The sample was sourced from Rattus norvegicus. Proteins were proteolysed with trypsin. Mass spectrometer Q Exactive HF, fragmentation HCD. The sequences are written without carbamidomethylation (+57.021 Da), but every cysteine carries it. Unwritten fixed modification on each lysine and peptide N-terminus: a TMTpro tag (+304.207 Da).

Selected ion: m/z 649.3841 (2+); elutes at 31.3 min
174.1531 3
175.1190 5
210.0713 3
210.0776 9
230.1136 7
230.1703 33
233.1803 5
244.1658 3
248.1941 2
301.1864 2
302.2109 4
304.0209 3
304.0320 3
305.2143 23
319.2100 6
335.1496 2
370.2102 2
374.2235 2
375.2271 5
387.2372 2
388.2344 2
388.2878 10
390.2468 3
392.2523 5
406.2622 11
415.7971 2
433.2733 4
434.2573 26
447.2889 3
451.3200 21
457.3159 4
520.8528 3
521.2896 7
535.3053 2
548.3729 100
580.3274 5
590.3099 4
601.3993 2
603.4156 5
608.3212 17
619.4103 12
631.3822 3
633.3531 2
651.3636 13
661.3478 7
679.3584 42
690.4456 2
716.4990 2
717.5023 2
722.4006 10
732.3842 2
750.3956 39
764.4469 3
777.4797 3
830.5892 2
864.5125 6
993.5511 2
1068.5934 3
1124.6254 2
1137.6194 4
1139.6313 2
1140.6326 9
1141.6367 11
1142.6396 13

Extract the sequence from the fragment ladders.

Neutral mass 1296.754 Da (precursor m/z 649.3841, 2+).

From a start of water plus a proton (19.018), the y ions read from the C-terminal end:
y1 451.3200: +432.3022 = K(+304.21)
y2 548.3729: +97.0529 = P
y3 619.4103: +71.0374 = A
y? 864.5125: +245.1022 = a gap that fits M + N (order open)
MH+ exceeds the last y ion by 433.25, corresponding to E with the terminal +304.21

The b ions, taken from the N-terminus, build up from a proton (1.007):
b1 434.2573: +433.2500 = E with the terminal +304.21
b2 535.3053: +101.0480 = T
b4 679.3584: +144.0531 = a gap that fits G + S (order open)
b5 750.3956: +71.0372 = A
Subtract the last b ion from the whole peptide (MH+, less water): 529.35 = a gap that fits K(+304.21) + P (order open)

Result: ET{144.0531}APK, incomplete where a mass is shown.

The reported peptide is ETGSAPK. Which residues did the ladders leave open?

144.0531 = GS (calculated 144.053)
Peptide mass: 1296.753 Da (calculated).

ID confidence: 99%
Fragment matches: {"451.3200": "y(1)", "548.3729": "y(2)", "619.4103": "y(3)", "864.5125": "y(6)", "434.2573": "b(1)", "535.3053": "b(2)", "679.3584": "b(4)", "750.3956": "b(5)", "601.3993": "y(3)-H2O", "661.3478": "b(4)-H2O", "732.3842": "b(5)-H2O", "406.2622": "a(1)", "651.3636": "a(4)", "722.4006": "a(5)", "305.2143": "cleaved tag"}